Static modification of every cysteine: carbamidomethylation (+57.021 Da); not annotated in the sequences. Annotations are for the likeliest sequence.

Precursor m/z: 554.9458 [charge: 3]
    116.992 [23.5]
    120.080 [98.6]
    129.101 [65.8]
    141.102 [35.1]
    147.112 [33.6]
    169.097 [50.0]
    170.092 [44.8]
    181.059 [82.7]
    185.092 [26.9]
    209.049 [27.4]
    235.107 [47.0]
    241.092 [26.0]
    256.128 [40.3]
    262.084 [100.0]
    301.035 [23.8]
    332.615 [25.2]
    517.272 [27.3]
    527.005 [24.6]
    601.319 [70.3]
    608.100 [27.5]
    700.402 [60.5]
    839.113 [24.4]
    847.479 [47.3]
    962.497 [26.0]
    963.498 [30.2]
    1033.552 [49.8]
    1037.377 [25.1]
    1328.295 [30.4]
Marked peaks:
| m/z | ion |
|---|---|
| 147.11 | y1 +K |
| 700.40 | y6 |
| 847.48 | y7 +F |
| 962.50 | y8 +N[+0.9840] |
| 1033.55 | y9 +A |
| 517.27 | y9^2+ |
| 601.32 | y11^2+ +PA |
| 262.08 | b2 +NM[+15.9949] |
| 129.10 | y1-18 |
| 141.10 | internal PA-28 |
| 169.10 | internal PA |
| 185.09 | internal SP |
| 256.13 | internal SPA |
| 120.08 | F immonium |
| 963.50 | y8 isotope |
Candidate sequences:
1. NM[+15.9949]LSPAAN[+0.9840]FQARPTK (very strong)
Formula: C71H115N21O23S
Error: -2.4 ppm
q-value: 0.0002
Taxon: Nitrospira moscoviensis

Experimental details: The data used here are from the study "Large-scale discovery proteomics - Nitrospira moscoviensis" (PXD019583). organism=Nitrospira moscoviensis. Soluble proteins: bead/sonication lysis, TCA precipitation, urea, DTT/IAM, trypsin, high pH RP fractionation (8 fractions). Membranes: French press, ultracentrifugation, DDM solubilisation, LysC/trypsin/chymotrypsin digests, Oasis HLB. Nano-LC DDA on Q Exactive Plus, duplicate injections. Protease used: trypsin.